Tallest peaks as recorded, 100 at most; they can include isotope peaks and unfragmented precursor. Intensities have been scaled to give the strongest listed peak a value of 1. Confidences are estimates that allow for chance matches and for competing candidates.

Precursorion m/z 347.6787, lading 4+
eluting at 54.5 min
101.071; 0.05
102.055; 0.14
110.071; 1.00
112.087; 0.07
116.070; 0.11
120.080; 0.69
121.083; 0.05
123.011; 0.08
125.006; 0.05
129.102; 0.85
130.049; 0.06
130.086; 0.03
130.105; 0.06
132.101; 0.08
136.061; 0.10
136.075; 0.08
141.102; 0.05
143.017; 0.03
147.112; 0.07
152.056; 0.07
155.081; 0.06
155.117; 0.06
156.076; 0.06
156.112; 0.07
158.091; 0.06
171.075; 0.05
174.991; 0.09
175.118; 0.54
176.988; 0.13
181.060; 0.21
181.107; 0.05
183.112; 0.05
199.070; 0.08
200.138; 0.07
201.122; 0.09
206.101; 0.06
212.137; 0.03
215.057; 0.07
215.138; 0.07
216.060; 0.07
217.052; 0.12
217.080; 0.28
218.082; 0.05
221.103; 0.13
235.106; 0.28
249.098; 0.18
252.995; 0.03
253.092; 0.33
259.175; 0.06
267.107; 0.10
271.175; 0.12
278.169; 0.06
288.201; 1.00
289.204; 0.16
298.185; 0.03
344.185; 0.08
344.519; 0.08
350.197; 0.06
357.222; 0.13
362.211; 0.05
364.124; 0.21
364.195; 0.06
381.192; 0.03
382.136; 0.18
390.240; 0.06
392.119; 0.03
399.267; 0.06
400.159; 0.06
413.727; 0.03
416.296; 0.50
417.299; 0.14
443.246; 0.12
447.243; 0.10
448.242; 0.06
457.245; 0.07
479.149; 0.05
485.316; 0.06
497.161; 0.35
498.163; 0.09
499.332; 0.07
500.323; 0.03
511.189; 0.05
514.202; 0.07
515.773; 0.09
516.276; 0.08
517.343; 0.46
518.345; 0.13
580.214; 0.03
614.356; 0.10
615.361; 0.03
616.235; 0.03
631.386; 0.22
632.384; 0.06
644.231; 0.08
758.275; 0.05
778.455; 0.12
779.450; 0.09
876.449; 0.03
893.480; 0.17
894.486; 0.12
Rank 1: IDEHDFNTKLR
Match probability: 0.99
PTMs: none
Calculated mass: 1386.6892 Da
Mass error: -2.5 ppm
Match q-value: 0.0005
Protein: Translation initiation factor IF-3 (infC, P55872)
Protein's organism: Bacillus subtilis
Peptide ends: one end was not made by the enzyme
Residues whose order the peaks leave open: I1-E3
Fragment annotation: imm E at 102.055; imm H at 110.071; imm R-NH3 at 112.087; imm F at 120.080; imm F iso1 at 121.083; y1-NH3 at 158.091; y1 at 175.118; y3-NH3 2+ at 200.138; a2 at 201.122; int. EH-H2O at 249.098; int. HD at 253.092; y4 2+ at 259.175; int. EH at 267.107; y2-NH3 at 271.175; y2 at 288.201; y2 iso1 at 289.204; y8 3+ at 344.185; y8 3+ iso1 at 344.519; int. DEH-H2O at 364.124; int. DEH at 382.136; y3-NH3 at 399.267; int. HDF at 400.159; y3 at 416.296; y3 iso1 at 417.299; y7 2+ at 447.243; int. DEHD at 497.161; int. DEHD iso1 at 498.163; y4-H2O at 499.332; int. HDFN at 514.202; y8 2+ at 515.773; y8 2+ iso1 at 516.276; y4 at 517.343; y4 iso1 at 518.345; y5-NH3 at 614.356; y5-NH3 iso1 at 615.361; y5 at 631.386; y5 iso1 at 632.384; y6 at 778.455; y7-NH3 at 876.449; y7 at 893.480; y7 iso1 at 894.486

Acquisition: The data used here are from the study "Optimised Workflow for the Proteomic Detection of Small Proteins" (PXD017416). Species sampled: Bacillus subtilis subsp. subtilis str. 168. Experimental condition: strain: 168 trp+; material: cells (intracellular proteins); extract: Lys-C digest; method: Q Exactive, HCD. For these spectra the fragmentation method was HCD.